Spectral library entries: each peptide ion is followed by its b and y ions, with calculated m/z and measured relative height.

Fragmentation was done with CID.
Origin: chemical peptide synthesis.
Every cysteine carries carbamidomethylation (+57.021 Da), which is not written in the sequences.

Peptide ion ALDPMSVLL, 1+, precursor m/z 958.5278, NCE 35
[300.155:0.006] "b3+"
[344.254:0.002] "y3+"
[397.208:0.023] "b4+"
[431.286:0.011] "y4+"
[528.249:0.050] "b5+"
[562.327:0.003] "y5+"
[615.281:0.053] "b6+"
[659.380:0.163] "y6+"
[714.349:1.000] "b7+"
[774.407:0.042] "y7+"
[827.433:0.932] "b8+"
[887.491:0.002] "y8+"

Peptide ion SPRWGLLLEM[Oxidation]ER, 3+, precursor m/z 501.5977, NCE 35
[152.584:0.010] "y2++"
[171.100:0.010] "b3++"
[175.119:0.095] "y1+"
[185.092:0.040] "b2+"
[226.102:0.028] "y3++"
[264.140:0.008] "b4++"
[290.623:0.065] "y4++"
[292.651:0.021] "b5++"
[304.162:0.119] "y2+"
[341.193:0.033] "b3+"
[347.165:0.538] "y5++"
[349.193:0.129] "b6++"
[403.707:0.291] "y6++"
[405.735:0.848] "b7++"
[451.197:0.300] "y3+"
[460.250:0.137] "y7++"
[462.277:1.000] "b8++"
[488.760:0.095] "y8++"
[526.798:0.252] "b9++"
[527.273:0.252] "b4+"
[580.240:0.920] "y4+"
[581.800:0.057] "y9++"
[584.294:0.032] "b5+"
[600.316:0.135] "b10++"
[659.850:0.049] "y10++"
[664.837:0.059] "b11++"
[693.324:0.650] "y5+"
[697.378:0.257] "b6+"
[708.377:0.767] "y11++"
[806.408:0.093] "y6+"
[810.462:0.375] "b7+"
[919.492:0.007] "y7+"
[923.546:0.046] "b8+"
[976.513:0.004] "y8+"
[1052.589:0.004] "b9+"
[1199.624:0.001] "b10+"

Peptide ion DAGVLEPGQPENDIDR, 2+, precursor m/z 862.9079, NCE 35
[244.093:0.002] "b3+"
[290.146:0.003] "y2+"
[343.161:0.033] "b4+"
[403.230:0.019] "y3+"
[456.245:0.055] "b5+"
[518.257:0.009] "y4+"
[522.241:0.002] "y9++"
[570.768:0.070] "y10++"
[585.288:0.291] "b6+"
[632.300:0.049] "y5+"
[635.289:0.018] "y11++"
[682.341:0.008] "b7+"
[691.831:0.066] "y12++"
[739.362:0.017] "b8+"
[741.365:0.020] "y13++"
[761.342:0.004] "y6+"
[769.876:0.031] "y14++"
[805.394:0.007] "y15++"
[858.395:0.017] "y7+"
[867.421:0.004] "b9+"
[964.473:0.001] "b10+"
[986.454:0.018] "y8+"
[1043.475:0.019] "y9+"
[1093.516:0.010] "b11+"
[1140.528:1.000] "y10+"
[1207.559:0.010] "b12+"
[1269.571:0.167] "y11+"
[1322.586:0.009] "b13+"
[1382.655:0.079] "y12+"
[1435.670:0.013] "b14+"
[1538.745:0.001] "y14+"
[1550.697:0.007] "b15+"

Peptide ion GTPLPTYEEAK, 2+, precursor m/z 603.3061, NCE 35
[218.150:0.003] "y2+"
[256.129:0.006] "b3+"
[320.153:0.001] "y5++"
[347.193:0.001] "y3+"
[369.213:0.058] "b4+"
[419.203:0.002] "y7++"
[466.266:0.001] "b5+"
[475.745:0.002] "y8++"
[524.271:1.000] "y9++"
[567.314:0.003] "b6+"
[574.795:0.007] "y10++"
[639.298:0.004] "y5+"
[730.377:0.001] "b7+"
[740.346:0.002] "y6+"
[837.399:0.201] "y7+"
[859.420:0.001] "b8+"
[950.483:0.008] "y8+"
[988.462:0.004] "b9+"
[1047.536:0.041] "y9+"
[1059.499:0.003] "b10+"